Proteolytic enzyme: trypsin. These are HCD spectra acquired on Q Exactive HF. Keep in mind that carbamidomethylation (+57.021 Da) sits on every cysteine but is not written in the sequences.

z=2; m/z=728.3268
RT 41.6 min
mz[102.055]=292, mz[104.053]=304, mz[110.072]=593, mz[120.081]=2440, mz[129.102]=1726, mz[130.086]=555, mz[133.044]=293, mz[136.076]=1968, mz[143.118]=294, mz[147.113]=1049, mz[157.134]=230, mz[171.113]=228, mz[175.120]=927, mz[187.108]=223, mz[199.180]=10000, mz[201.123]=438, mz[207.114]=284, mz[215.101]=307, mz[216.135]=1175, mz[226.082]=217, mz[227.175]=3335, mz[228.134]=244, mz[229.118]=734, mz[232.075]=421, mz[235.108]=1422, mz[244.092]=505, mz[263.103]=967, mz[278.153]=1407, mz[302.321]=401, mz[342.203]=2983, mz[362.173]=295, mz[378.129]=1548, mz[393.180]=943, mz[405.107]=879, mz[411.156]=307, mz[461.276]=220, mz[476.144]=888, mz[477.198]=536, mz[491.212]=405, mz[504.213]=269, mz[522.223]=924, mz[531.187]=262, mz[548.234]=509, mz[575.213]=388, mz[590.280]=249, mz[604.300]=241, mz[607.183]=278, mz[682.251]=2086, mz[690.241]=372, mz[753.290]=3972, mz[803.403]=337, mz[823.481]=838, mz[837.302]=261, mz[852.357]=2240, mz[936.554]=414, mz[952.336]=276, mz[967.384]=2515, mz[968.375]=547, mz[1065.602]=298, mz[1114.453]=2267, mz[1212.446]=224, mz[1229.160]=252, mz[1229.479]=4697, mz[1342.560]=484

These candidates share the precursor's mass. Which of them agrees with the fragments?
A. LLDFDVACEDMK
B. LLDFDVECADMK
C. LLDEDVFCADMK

LLDFDVACEDMK, listed as A. Matched b and y ions: 14 for A, 12 for B and 8 for C.

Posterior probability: 0.99
Fragment matches: 147.113: y1, 278.153: y2, 393.180: y3, 522.223: y4, 682.251: y5, 753.290: y6, 852.357: y7, 967.384: y8, 1114.453: y9, 1229.479: y10, 1342.560: y11, 227.175: b2, 342.203: b3, 604.300: b5, 129.102: y1-H2O, 130.086: y1-NH3, 504.213: y4-H2O, 1212.446: y10-NH3, 199.180: a2, 143.118: int(VA-CO), 171.113: int(VA), 187.108: int(DV-CO), 201.123: int(LD-CO), 215.101: int(DV), 229.118: int(LD), 232.075: int(AC), 235.108: int(DF-CO), 263.103: int(DF), 362.173: int(FDV), 378.129: int(DFD), 405.107: int(CED), 476.144: int(ACED), 477.198: int(DFDV), 491.212: int(LDFD), 102.055: immonium E, 104.053: immonium M, 120.081: immonium F, 133.044: immonium C(cam)